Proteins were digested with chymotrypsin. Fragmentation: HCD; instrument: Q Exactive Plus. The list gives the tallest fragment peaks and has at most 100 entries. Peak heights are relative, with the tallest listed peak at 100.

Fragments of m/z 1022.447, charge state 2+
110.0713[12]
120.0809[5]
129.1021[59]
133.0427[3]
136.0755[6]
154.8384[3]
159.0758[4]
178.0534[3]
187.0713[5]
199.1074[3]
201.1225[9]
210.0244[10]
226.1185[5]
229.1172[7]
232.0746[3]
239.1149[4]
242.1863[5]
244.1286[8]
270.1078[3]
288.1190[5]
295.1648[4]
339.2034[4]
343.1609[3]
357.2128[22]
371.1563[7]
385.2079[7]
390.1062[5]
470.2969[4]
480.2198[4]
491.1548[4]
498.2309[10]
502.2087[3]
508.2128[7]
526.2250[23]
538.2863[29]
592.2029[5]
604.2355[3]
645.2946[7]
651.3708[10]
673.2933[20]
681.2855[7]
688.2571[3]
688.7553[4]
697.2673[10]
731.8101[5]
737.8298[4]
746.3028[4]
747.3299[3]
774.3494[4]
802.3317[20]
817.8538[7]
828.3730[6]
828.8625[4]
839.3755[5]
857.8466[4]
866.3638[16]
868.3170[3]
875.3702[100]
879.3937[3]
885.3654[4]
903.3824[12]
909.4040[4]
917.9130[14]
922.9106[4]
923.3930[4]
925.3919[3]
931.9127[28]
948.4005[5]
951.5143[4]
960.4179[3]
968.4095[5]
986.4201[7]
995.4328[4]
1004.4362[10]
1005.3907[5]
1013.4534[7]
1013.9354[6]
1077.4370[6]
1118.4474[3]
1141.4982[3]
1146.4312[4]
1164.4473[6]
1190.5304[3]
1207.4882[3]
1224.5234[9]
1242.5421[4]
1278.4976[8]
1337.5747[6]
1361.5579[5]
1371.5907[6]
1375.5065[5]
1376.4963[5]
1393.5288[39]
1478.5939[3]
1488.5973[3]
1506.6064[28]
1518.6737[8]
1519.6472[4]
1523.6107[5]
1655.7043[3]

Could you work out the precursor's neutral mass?
Subtract 1.00728 from the m/z and multiply the result by 2: 2042.879 Da.

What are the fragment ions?
295.16: y2+ | 538.29: y4+ | 651.37: y5+ | 1141.50: y9+ | 1371.59: y11+ | 1518.67: y12+ | 828.37: y13++ | 187.07: b2+ | 288.12: b3+ | 526.23: b5+ | 673.29: b6+ | 802.33: b7+ | 903.38: b8+ | 1004.44: b9+ | 1164.45: b10+ | 1278.50: b11+ | 1393.53: b12+ | 697.27: b12++ | 1506.61: b13+ | 817.85: b14++ | 875.37: b15++ | 931.91: b16++ | 270.11: b3-H2O+ | 371.16: b4-H2O+ | 508.21: b5-H2O+ | 885.37: b8-H2O+ | 986.42: b9-H2O+ | 1146.43: b10-H2O+ | 1375.51: b12-H2O+ | 1376.50: b12-NH3+ | 688.26: b12-H2O++ | 688.76: b12-NH3++ | 1488.60: b13-H2O+ | 866.36: b15-H2O++ | 922.91: b16-H2O++ | 923.39: b16-NH3++ | 159.08: a2+ | 498.23: a5+ | 645.29: a6+ | 1013.45: precursor-H2O++ | 1013.94: precursor-NH3++ | 201.12: DI-CO internal | 229.12: DI internal | 239.11: TH internal | 242.19: IK internal | 244.13: KD internal | 343.16: NDI internal | 357.21: DIK internal | 390.11: C[Carbamidomethyl]ND internal | 470.30: IKDI internal | 491.15: TC[Carbamidomethyl]ND internal | 110.07: immonium H | 120.08: immonium F | 133.04: immonium C(cam) | 136.08: immonium Y

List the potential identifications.
DATTHFETTC[Carbamidomethyl]NDIKDIY, 99%

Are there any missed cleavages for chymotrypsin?
1, located after F6.

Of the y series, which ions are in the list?
y2, y4, y5, y9, y11, y12 and y13.

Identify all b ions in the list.
b2, b3, b5, b6, b7, b8, b9, b10, b11, b12, b13, b14, b15 and b16.

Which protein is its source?
Rab GDP dissociation inhibitor alpha (GDI1, P31150), residues 405 to 421.